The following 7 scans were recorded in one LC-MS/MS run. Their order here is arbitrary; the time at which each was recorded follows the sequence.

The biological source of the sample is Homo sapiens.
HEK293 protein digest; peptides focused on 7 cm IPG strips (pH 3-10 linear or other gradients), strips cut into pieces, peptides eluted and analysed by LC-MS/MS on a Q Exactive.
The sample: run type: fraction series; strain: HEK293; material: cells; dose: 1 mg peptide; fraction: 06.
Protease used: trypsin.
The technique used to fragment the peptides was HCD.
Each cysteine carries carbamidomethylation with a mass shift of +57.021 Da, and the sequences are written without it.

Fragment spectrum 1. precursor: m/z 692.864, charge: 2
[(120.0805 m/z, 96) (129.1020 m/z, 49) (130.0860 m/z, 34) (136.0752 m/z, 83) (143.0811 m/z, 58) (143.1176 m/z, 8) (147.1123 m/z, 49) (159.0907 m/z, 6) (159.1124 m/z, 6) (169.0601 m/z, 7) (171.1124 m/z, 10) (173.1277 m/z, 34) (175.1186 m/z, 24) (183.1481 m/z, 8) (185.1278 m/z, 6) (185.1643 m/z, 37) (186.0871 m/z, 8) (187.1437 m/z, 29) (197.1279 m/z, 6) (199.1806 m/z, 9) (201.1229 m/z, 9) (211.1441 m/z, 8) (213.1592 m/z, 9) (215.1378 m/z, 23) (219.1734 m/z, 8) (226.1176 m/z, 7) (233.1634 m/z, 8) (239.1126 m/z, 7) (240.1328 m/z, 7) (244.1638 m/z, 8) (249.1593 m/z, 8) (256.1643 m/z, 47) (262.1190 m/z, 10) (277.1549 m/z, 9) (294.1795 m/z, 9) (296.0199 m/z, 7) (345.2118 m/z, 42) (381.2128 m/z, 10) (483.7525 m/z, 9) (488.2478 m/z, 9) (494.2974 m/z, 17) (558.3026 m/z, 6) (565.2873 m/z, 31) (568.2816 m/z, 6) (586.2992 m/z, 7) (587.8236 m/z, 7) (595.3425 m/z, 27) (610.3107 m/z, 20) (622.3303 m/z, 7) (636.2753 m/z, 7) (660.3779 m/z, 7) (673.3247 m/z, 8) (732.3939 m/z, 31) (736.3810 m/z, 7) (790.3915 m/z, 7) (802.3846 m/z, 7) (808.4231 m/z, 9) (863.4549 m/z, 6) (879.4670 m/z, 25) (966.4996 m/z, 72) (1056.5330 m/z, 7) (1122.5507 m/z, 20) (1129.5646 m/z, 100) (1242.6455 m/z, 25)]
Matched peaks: y(1) 147.1123, y(2) 294.1795, y(3) 381.2128, y(4) 494.2974, y(5) 595.3425, y(6) 732.3939, y(7) 879.4670, y(8) 966.4996, y(8) 2+ 483.7525, y(9) 1129.5646, y(9) 2+ 565.2873, y(10) 1242.6455, b(1) 143.0811, b(2) 256.1643, b(6) 790.3915, y(1)-H2O 129.1020, y(1)-NH3 130.0860, y(2)-NH3 277.1549, b(4)-H2O 488.2478, int LS-CO 173.1277, int TL-CO 187.1437, int TL-H2O 197.1279, int LS 201.1229, int TL 215.1378, int HT 239.1126, Imm-F 120.0805, Imm-Y 136.0752
Top candidate: (carb)-VIYSFHTLSFK
Estimated confidence: 0.99
Eluted at 110.6 min

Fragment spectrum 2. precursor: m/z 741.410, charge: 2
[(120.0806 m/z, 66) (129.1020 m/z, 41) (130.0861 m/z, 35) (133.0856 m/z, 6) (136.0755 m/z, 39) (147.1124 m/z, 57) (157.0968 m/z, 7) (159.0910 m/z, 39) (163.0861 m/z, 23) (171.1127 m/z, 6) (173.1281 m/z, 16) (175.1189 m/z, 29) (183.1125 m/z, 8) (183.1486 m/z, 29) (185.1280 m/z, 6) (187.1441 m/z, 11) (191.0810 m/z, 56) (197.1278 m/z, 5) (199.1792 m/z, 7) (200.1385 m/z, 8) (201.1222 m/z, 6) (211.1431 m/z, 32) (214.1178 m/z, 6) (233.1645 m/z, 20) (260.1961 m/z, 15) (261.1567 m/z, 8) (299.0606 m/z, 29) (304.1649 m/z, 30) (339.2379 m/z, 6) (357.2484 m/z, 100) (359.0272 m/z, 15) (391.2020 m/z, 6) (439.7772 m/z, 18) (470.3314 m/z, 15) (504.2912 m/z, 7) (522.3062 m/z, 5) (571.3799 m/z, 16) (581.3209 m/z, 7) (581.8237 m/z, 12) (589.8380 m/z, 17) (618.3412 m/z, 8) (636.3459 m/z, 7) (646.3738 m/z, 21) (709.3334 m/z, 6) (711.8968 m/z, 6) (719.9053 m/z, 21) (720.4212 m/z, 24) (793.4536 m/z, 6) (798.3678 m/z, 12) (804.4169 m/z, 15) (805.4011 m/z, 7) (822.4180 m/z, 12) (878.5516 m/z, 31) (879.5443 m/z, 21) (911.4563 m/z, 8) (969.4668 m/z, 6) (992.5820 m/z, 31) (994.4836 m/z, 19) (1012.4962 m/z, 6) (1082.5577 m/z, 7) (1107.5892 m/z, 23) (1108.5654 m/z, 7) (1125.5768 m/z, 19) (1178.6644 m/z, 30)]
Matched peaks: y(1) 147.1124, y(2) 260.1961, y(3) 357.2484, y(4) 470.3314, y(5) 571.3799, y(8) 878.5516, y(8) 2+ 439.7772, y(9) 992.5820, y(10) 1178.6644, y(10) 2+ 589.8380, y(11) 2+ 646.3738, b(1) 191.0810, b(2) 304.1649, b(6) 798.3678, b(7) 911.4563, b(8) 1012.4962, b(9) 1125.5768, y(1)-H2O 129.1020, y(1)-NH3 130.0861, y(3)-H2O 339.2379, y(10)-NH3 2+ 581.3209, b(8)-H2O 994.4836, b(9)-NH3 1108.5654, a(1) 163.0861, int GI 171.1127, int LP-CO 183.1486, int LP 211.1431, Imm-F 120.0806, Imm-W 159.0910
Top candidate: (carb)-FIWNHGITLPLK
Estimated confidence: 0.90
Eluted at 130.1 min

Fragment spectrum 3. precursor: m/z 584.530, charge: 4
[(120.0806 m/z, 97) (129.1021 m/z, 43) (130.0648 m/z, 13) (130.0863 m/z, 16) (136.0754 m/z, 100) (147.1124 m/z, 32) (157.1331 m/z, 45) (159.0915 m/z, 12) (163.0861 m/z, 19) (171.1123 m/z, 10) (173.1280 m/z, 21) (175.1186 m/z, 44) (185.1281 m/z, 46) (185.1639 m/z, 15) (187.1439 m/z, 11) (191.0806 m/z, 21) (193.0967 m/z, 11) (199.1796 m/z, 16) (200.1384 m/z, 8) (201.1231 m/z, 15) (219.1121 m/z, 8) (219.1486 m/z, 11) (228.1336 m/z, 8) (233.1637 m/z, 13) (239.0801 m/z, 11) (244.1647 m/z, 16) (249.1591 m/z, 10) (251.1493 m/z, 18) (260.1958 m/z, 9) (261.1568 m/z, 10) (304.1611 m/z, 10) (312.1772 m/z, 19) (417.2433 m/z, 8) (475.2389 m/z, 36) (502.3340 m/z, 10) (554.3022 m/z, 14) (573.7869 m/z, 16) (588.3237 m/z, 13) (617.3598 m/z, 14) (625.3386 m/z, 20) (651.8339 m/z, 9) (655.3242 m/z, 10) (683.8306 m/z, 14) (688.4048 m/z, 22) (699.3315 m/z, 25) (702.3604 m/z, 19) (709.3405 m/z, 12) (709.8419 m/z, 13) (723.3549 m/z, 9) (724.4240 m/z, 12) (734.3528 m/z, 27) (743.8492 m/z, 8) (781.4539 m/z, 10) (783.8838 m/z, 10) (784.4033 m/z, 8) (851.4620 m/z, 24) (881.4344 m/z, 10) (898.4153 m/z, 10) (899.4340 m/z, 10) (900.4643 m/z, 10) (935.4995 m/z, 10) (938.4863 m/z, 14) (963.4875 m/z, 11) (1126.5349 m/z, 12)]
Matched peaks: y(1) 175.1186, y(2) 312.1772, y(3) 475.2389, y(4) 588.3237, y(5) 702.3604, y(7) 963.4875, y(8) 1126.5349, y(11) 2+ 709.3405, y(14) 2+ 898.4153, b(1) 191.0806, b(12) 2+ 743.8492, a(1) 163.0861, Imm-F 120.0806, Imm-Y 136.0754, y(11) 2+ isotope 709.8419
Top candidate: (carb)-FVLHTNYPGHYNFNIYHR
Estimated confidence: 0.99
Eluted at 75.1 min

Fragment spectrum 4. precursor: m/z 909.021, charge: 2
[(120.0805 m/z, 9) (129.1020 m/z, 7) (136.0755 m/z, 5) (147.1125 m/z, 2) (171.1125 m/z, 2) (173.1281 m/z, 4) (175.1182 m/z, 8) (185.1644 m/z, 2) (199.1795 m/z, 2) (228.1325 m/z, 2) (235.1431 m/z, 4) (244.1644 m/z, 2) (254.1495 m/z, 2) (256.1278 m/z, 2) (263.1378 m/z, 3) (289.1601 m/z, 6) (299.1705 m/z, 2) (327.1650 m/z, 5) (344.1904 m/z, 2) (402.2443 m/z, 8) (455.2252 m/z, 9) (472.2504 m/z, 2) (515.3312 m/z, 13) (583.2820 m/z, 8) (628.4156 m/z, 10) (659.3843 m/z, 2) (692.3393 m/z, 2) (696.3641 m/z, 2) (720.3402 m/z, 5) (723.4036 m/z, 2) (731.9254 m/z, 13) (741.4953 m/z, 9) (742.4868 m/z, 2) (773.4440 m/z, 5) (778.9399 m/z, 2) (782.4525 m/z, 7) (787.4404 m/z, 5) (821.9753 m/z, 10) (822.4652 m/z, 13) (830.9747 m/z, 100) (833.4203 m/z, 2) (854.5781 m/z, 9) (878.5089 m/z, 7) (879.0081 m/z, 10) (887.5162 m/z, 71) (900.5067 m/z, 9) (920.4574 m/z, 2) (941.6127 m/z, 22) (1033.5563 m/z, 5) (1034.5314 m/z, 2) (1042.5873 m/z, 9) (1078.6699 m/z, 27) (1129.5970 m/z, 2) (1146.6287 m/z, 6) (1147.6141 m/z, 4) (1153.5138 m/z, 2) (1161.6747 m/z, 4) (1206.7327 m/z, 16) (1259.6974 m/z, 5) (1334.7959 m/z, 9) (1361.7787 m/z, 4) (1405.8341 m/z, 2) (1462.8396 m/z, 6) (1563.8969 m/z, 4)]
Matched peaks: y(1) 175.1182, y(2) 289.1601, y(3) 402.2443, y(4) 515.3312, y(5) 628.4156, y(6) 741.4953, y(7) 854.5781, y(8) 941.6127, y(9) 1078.6699, y(10) 1206.7327, y(11) 1334.7959, y(12) 1405.8341, y(13) 1462.8396, y(13) 2+ 731.9254, y(14) 1563.8969, y(14) 2+ 782.4525, y(15) 2+ 830.9747, b(2) 254.1495, b(15) 2+ 821.9753, y(11)-NH3 2+ 659.3843, y(13)-NH3 2+ 723.4036, y(14)-H2O 2+ 773.4440, y(15)-NH3 2+ 822.4652, a(1) 129.1020, precursor-NH3 2+ 900.5067, int LN 228.1325, int PTG 256.1278, int PTGA 327.1650, int PTGAQ 455.2252, int PTGAQQ 583.2820
Top candidate: (carb)-LPTGAQQHSILLLLNR
Estimated confidence: 0.99
Eluted at 117.4 min

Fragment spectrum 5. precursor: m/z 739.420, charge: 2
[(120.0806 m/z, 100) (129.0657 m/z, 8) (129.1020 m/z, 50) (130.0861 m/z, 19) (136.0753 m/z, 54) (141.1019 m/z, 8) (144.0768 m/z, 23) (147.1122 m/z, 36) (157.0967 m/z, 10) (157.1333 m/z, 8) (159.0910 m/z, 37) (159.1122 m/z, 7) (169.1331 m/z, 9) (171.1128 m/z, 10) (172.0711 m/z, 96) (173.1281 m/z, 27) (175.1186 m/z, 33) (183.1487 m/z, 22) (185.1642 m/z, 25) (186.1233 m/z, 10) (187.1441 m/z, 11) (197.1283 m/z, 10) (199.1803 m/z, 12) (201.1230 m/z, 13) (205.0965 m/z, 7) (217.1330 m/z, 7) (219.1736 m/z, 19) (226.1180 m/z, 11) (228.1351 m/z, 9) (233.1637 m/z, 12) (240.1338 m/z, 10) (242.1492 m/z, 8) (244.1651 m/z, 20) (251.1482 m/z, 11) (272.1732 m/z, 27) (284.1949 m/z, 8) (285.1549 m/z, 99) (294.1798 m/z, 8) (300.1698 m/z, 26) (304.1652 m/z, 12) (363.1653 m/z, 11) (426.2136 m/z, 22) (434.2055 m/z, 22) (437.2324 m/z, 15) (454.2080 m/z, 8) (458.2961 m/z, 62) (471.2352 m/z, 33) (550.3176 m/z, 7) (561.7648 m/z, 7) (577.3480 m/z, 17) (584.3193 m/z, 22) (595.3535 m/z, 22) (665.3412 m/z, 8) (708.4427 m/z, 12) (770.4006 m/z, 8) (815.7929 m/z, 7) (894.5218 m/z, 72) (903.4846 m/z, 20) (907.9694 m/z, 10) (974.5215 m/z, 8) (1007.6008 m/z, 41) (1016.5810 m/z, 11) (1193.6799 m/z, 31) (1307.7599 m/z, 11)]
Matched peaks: y(1) 147.1122, y(4) 458.2961, y(5) 595.3535, y(6) 708.4427, y(7) 894.5218, y(8) 1007.6008, y(9) 1193.6799, b(1) 172.0711, b(2) 285.1549, b(3) 471.2352, b(4) 584.3193, b(5) 770.4006, y(1)-H2O 129.1020, y(1)-NH3 130.0861, y(5)-H2O 577.3480, b(3)-NH3 454.2080, a(1) 144.0768, int LH 251.1482, int LW-CO 272.1732, int LW 300.1698, Imm-W 159.0910
Top candidate: (carb)-QLWIWLHPTLK
Estimated confidence: 0.99
Eluted at 140.8 min

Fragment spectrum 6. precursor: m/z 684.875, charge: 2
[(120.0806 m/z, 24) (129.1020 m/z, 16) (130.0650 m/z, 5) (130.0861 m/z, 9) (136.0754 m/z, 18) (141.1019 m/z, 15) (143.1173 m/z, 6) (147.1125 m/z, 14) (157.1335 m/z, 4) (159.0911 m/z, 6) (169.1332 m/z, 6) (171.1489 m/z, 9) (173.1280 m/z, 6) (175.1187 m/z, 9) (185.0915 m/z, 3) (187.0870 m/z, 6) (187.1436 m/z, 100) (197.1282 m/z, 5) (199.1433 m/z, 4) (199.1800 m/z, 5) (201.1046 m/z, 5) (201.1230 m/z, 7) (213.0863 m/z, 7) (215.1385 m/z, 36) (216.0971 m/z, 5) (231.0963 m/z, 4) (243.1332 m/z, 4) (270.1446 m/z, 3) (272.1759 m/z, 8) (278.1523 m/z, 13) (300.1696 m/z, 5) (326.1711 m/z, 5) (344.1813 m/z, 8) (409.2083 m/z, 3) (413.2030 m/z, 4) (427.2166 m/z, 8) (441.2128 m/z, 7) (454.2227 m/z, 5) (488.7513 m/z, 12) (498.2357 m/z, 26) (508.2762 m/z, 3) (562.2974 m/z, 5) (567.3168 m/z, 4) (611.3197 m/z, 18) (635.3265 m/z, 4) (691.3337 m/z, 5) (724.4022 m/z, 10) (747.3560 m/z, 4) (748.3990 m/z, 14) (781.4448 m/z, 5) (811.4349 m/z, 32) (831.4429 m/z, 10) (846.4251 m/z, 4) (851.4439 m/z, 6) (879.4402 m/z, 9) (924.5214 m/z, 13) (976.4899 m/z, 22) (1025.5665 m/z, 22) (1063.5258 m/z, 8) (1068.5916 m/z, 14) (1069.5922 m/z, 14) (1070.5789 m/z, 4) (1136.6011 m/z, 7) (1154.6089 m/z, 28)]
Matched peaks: y(1) 147.1125, y(2) 278.1523, y(3) 441.2128, y(4) 498.2357, y(5) 611.3197, y(6) 724.4022, y(7) 811.4349, y(8) 924.5214, y(9) 1025.5665, y(10) 1154.6089, b(2) 215.1385, b(3) 344.1813, y(1)-H2O 129.1020, y(1)-NH3 130.0861, y(10)-H2O 1136.6011, b(2)-H2O 197.1282, b(3)-H2O 326.1711, b(4)-H2O 427.2166, a(2) 187.1436, int IS-CO 173.1280, int IS 201.1230, int Q(deam)T-H2O 213.0863, int Q(deam)T 231.0963, int LQ(deam) 243.1332, Imm-Y 136.0754
Top candidate: TLQ(deam)TISLLGYMK
Estimated confidence: 0.99
Eluted at 100.0 min

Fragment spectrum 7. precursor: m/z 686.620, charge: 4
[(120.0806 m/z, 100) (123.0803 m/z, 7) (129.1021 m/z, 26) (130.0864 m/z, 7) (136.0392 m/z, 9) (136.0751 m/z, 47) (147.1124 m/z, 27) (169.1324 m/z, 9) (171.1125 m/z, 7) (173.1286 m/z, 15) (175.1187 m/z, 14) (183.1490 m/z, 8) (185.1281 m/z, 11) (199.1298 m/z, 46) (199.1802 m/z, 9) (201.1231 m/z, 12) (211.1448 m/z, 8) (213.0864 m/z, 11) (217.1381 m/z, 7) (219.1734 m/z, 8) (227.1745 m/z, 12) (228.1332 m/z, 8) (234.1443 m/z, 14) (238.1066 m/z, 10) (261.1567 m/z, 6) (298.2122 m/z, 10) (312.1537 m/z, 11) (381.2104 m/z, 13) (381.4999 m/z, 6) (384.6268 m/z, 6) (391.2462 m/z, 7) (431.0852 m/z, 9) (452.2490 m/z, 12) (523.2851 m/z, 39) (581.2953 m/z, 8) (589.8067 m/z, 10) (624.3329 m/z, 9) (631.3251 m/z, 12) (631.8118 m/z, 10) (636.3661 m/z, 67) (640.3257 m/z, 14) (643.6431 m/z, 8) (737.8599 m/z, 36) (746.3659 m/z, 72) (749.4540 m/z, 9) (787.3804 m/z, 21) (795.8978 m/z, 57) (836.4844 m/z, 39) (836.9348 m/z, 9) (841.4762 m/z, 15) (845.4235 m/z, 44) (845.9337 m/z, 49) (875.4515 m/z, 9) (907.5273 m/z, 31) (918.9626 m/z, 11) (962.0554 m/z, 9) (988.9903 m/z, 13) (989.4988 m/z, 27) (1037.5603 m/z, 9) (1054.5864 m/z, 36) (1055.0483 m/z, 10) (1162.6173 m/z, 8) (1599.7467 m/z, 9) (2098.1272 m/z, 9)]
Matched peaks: y(1) 147.1124, y(2) 234.1443, y(3) 381.2104, y(4) 452.2490, y(5) 523.2851, y(6) 636.3661, y(7) 749.4540, y(8) 836.4844, y(9) 907.5273, y(10) 1054.5864, b(11) 2+ 589.8067, b(12) 2+ 640.3257, b(14) 2+ 746.3659, b(15) 2+ 795.8978, b(16) 2+ 845.4235, b(17) 2+ 918.9626, y(1)-H2O 129.1021, y(1)-NH3 130.0864, y(10)-NH3 1037.5603, b(8)-NH3 875.4515, b(11)-NH3 2+ 581.2953, b(12)-H2O 2+ 631.3251, b(12)-NH3 2+ 631.8118, b(14)-NH3 2+ 737.8599, b(15)-NH3 2+ 787.3804, b(16)-NH3 2+ 836.9348, b(19)-H2O 2+ 988.9903, b(19)-NH3 2+ 989.4988, int GI 171.1125, int SI-CO 173.1286, int AI 185.1281, int IL-CO 199.1802, int SI 201.1231, int PD 213.0864, int IL 227.1745, int ILA 298.2122, int PDV 312.1537, Imm-F 120.0806
Top candidate: (ac)-RGIHSAIDASQTPDVVFASILAAFSK
Estimated confidence: 0.90
Eluted at 164.9 min